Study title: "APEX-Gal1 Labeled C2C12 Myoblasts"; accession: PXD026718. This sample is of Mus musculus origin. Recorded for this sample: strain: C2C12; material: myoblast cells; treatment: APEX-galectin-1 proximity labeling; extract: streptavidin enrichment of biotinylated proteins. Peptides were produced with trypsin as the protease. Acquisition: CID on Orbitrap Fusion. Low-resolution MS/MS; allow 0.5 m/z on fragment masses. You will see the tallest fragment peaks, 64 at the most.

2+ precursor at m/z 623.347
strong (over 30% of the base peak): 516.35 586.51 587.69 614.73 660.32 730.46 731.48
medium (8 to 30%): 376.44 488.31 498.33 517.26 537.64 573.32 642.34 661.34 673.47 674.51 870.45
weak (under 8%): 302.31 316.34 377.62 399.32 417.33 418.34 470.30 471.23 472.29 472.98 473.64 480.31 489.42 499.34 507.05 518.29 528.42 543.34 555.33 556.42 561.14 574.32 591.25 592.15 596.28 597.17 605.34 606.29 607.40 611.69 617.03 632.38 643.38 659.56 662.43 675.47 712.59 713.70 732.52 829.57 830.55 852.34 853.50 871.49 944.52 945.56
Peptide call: TAEDVGSPLK(tmt)
P(correct): 99%
Chemical formula: C51[13C]4H93N12[15N]O19
Theoretical neutral mass: 1244.6815 Da
Explained intensity: 89%
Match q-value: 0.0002
Protein: Integrin alpha-3 (Itga3, Q62470)
Protein positions: 789-798
Precursor neutral mass: 1244.679 Da
Order taken from the database: T1-A2
Fragment ions:
m/z 376.44: y1
m/z 489.42: y2
m/z 586.51: y3
m/z 673.47: y4
m/z 730.46: y5
m/z 829.57: y6
m/z 944.52: y7
m/z 537.64: y8^2
m/z 302.31: b3
m/z 417.33: b4
m/z 516.35: b5
m/z 573.32: b6
m/z 660.32: b7
m/z 870.45: b9
m/z 712.59: y5-H2O
m/z 399.32: b4-H2O
m/z 498.33: b5-H2O
m/z 555.33: b6-H2O
m/z 642.34: b7-H2O
m/z 488.31: a5
m/z 614.73: precursor-H2O^2
m/z 377.62: y1+i
m/z 418.34: b4+i
m/z 499.34: b5-H2O+i
m/z 517.26: b5+i
m/z 574.32: b6+i
m/z 587.69: y3+i
m/z 643.38: b7-H2O+i
m/z 661.34: b7+i
m/z 674.51: y4+i
m/z 731.48: y5+i
m/z 830.55: y6+i
m/z 871.49: b9+i
m/z 945.56: y7+i